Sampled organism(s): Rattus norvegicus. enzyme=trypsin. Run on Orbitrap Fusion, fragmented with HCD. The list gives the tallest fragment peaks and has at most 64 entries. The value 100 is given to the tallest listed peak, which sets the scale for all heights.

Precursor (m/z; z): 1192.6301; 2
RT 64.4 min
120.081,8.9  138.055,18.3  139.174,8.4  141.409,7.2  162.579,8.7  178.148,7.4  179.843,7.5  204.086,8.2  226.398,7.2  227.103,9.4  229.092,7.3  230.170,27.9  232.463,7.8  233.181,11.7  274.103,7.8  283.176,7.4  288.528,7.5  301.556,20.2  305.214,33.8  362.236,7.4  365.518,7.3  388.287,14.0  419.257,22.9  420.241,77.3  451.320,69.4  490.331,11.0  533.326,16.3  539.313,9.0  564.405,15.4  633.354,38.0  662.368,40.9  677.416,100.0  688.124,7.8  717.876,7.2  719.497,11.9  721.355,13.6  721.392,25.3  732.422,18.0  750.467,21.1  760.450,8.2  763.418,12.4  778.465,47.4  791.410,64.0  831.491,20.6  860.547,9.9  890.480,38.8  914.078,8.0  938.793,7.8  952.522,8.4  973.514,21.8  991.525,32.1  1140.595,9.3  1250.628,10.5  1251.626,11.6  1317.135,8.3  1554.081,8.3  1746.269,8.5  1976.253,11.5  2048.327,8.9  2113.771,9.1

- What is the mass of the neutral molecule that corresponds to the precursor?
  2383.246 Da, calculated as (m/z − 1.00728) × 2.

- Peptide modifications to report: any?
  Yes. On the peptide: a TMTpro tag on the N-terminus and a TMTpro tag on K15.

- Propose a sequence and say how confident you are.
  #1 (tmtpro)-DLEEVTMQLQDTPEK(tmtpro) (0.99)

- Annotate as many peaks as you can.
  * 227.103 = int(PE)
* 305.214 = whole tag
* 420.241 = b1
* 451.320 = y1
* 533.326 = b2
* 662.368 = b3
* 677.416 = y3
* 760.450 = y4-H2O
* 763.418 = a4
* 778.465 = y4
* 791.410 = b4
* 890.480 = b5
* 973.514 = b6-H2O
* 991.525 = b6
* 1250.628 = b8
* 1251.626 = b8 13C

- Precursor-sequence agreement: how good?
  The m/z calculates to 1192.6292, so the error is +0.8 ppm.

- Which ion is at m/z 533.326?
  That peak, m/z 533.326, is b2: the first 2 residues (DL), charge 1+.

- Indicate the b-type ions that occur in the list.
  b1, b2, b3, b4, b5, b6 and b8.

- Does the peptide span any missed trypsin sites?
  Missed cleavages: none.